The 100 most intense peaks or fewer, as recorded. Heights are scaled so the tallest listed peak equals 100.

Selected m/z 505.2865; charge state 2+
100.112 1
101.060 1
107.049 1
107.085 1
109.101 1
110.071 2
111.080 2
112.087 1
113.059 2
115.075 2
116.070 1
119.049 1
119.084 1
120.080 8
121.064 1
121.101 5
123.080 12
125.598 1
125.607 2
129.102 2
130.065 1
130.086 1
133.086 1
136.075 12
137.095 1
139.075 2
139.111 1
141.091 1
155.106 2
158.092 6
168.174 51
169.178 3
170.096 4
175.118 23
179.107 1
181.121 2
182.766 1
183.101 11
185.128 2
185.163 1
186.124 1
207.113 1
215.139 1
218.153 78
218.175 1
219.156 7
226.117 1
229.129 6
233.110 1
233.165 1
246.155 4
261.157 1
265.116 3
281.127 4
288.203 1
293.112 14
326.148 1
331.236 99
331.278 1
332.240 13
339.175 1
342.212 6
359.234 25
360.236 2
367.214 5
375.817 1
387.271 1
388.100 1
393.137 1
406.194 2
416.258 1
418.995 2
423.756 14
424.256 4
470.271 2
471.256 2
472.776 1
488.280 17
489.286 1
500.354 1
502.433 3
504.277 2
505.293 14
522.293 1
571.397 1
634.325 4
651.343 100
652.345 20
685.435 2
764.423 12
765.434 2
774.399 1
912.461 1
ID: DPLVPEIAR
Estimated probability: 75%
Observed mass: 1008.558 Da
Matched peaks:
* 112.087 = imm(R-NH3)
* 158.092 = y1-NH3
* 175.118 = y1
* 229.129 = y2-NH3
* 246.155 = y2
* 342.212 = y3-NH3
* 359.234 = y3
* 360.236 = y3 isotope
* 470.271 = y4-H2O
* 471.256 = y4-NH3
* 488.280 = y4
* 489.286 = y4 isotope
* 522.293 = b5
* 651.343 = b6
* 652.345 = b6 isotope
* 764.423 = b7

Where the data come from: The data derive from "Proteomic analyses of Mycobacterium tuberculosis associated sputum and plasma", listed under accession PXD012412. The study covers Mycobacterium tuberculosis and Homo sapiens. Experimental condition: extract: FASP tryptic digest. Protease used: trypsin. Instrument: Q Exactive; fragmentation: HCD.